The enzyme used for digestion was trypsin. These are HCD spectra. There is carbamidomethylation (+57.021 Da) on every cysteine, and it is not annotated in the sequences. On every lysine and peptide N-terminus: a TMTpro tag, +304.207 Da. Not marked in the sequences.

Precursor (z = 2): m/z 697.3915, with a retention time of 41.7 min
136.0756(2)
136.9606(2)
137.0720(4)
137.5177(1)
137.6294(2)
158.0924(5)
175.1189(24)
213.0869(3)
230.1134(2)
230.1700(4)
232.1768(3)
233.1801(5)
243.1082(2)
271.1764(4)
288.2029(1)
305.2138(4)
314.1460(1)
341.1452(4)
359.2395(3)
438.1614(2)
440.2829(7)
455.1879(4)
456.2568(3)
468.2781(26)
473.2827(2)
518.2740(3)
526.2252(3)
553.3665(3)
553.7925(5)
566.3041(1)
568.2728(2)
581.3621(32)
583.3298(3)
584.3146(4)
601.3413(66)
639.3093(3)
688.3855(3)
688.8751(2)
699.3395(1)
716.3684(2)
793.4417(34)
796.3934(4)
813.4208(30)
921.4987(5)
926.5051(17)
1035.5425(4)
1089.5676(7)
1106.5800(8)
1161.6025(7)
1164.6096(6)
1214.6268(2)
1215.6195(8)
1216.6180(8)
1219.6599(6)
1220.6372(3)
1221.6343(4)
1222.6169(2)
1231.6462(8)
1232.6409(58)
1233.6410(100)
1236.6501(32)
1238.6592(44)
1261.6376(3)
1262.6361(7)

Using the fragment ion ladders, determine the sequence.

The precursor has m/z 697.3915 and charge 2+, which gives a neutral mass of 1392.768 Da.

Take water plus a proton (19.018) as the start and read the y series from the C-terminus:
y1 175.1189: +156.1011 = R
y2 288.2029: +113.0840 = L/I
y3 359.2395: +71.0366 = A
y4 473.2827: +114.0432 = N
y5 601.3413: +128.0586 = Q
y6 716.3684: +115.0271 = D
y7 813.4208: +97.0524 = P
y8 926.5051: +113.0843 = L/I
How far from the last y ion to MH+? 467.27 = Y with the terminal +304.21

b ions: N-terminus first, starting mass one proton (1.007):
b1 468.2781: +467.2708 = Y with the terminal +304.21
b2 581.3621: +113.0840 = L/I
b4 793.4417: +212.0796 = a gap that fits D + P (order open)
b5 921.4987: +128.0570 = Q
b6 1035.5425: +114.0438 = N
b7 1106.5800: +71.0375 = A
b8 1219.6599: +113.0799 = L/I
Gap from the last b ion to MH+ - H2O: 156.11 = R

matched_peptide = YLPDQNALR; calculated_mass = 1392.769 Da. The masses do not tell L from I, so that choice is not read from the ladders.

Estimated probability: 99%
Interpreted peaks: 601.34: y5 | 793.44: b4 | 581.36: b2 | 813.42: y7 | 468.28: b1 | 175.12: y1 | 926.51: y8 | 1106.58: b7 | 440.28: a1 | 1219.66: b8 | 158.09: y1-NH3 | 921.50: b5 | 305.21: intact tag | 584.31: y5-NH3 | 341.15: internal PDQ | 455.19: internal PDQN | 271.18: y2-NH3 | 1035.54: b6 | 796.39: y7-NH3 | 526.23: internal PDQNA | 688.39: prec-H2O²⁺ | 553.37: a2 | 456.26: y4-NH3 | 213.09: internal PD | 639.31: internal PDQNAL | 359.24: y3 | 473.28: y4 | 688.88: prec-NH3²⁺ | 716.37: y6 | 243.11: internal QN | 136.08: Y immonium | 314.15: internal QNA | 699.34: y6-NH3 | 288.20: y2